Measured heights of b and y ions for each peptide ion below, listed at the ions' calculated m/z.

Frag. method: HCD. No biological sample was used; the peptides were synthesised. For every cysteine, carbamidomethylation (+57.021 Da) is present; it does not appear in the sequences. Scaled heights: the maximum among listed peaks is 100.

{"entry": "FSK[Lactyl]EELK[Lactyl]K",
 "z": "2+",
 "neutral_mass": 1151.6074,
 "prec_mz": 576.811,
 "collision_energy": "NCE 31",
 "productMz": [147.113, 235.108, 347.229, 435.224, 459.761, 460.313, 503.277, 564.266, 589.356, 693.309, 718.398, 918.514, 1005.546],
 "I": [61, 34, 50, 8, 47, 38, 34, 12, 38, 4, 100, 79, 58],
 "annotation": ["y1", "b2", "y2", "b3", "y6 2+", "y3", "y7 2+", "b4", "y4", "b5", "y5", "y6", "y7"]}

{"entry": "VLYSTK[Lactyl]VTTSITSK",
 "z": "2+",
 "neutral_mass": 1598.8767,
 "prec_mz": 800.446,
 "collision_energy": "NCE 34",
 "productMz": [147.113, 213.160, 234.145, 335.193, 376.223, 448.277, 518.798, 535.309, 636.356, 737.404, 836.472, 1036.589, 1137.636, 1224.668, 1387.731],
 "I": [73, 100, 24, 59, 18, 12, 15, 25, 29, 98, 85, 42, 38, 76, 34],
 "annotation": ["y1", "b2", "y2", "y3", "b3", "y4", "y9 2+", "y5", "y6", "y7", "y8", "y9", "y10", "y11", "y12"]}

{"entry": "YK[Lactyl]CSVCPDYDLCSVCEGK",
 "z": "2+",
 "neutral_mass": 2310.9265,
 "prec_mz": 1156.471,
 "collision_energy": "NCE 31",
 "productMz": [147.113, 204.134, 333.177, 364.187, 592.276, 611.249, 679.308, 1067.450, 1345.540],
 "I": [3, 14, 6, 100, 2, 1, 2, 5, 4],
 "annotation": ["y1", "y2", "y3", "b2", "y5", "b4", "y6", "y9", "y11"]}

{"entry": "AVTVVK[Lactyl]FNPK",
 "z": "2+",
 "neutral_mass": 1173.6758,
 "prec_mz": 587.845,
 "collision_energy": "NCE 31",
 "productMz": [147.113, 171.113, 244.166, 358.208, 371.229, 402.734, 466.266, 470.297, 502.792, 505.277, 705.393, 804.461, 903.530, 1004.578],
 "I": [55, 77, 95, 15, 18, 30, 7, 12, 9, 84, 52, 100, 29, 46],
 "annotation": ["y1", "b2", "y2", "y3", "b4", "y6 2+", "b8 2+", "b5", "y8 2+", "y4", "y5", "y6", "y7", "y8"]}

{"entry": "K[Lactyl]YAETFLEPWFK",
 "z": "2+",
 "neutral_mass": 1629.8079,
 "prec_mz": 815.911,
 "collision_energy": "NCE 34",
 "productMz": [147.113, 294.181, 364.187, 435.224, 480.261, 534.282, 564.266, 577.313, 706.356, 819.440, 966.508, 1067.556, 1196.599, 1267.636, 1430.699],
 "I": [9, 25, 24, 32, 10, 2, 4, 100, 10, 7, 10, 15, 8, 25, 4],
 "annotation": ["y1", "y2", "b2", "b3", "y3", "y8 2+", "b4", "y4", "y5", "y6", "y7", "y8", "y9", "y10", "y11"]}